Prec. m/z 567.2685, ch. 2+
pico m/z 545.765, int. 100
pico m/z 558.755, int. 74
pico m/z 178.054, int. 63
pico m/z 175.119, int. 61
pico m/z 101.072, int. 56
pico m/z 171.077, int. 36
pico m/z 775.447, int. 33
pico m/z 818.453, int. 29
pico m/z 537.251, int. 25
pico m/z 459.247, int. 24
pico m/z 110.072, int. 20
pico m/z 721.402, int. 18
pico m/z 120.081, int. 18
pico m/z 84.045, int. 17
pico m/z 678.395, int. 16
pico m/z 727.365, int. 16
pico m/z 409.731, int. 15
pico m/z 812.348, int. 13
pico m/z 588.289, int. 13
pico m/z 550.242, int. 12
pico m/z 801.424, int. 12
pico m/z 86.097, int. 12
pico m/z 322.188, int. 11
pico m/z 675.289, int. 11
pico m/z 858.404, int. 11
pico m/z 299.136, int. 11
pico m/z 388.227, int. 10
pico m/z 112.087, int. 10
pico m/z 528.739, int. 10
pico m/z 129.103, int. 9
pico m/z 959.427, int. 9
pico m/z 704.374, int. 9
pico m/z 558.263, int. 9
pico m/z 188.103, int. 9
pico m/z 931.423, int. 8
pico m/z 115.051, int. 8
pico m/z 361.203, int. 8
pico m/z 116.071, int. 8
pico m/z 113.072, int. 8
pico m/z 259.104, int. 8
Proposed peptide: [+43.0058]-NTMREHFR
ID confidence: likely
Close rivals: none close
Measured neutral mass: 1132.522 Da
Peaks accounted for:
558.76,p-NH3 2+
175.12,y1
459.25,y3
110.07,immonium H
120.08,immonium F
84.05,immonium E-H2O
727.37,y5-NH3
812.35,b6
588.29,y4
322.19,y2
675.29,b5
858.40,y6-NH3
112.09,immonium R-NH3
558.26,p-H2O 2+
259.10,b2

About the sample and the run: The sample was obtained from Candidatus Nitrospira inopinata. The proteins had been digested by trypsin. The peptide ions were fragmented by HCD; the mass spectrometer was Q Exactive HF.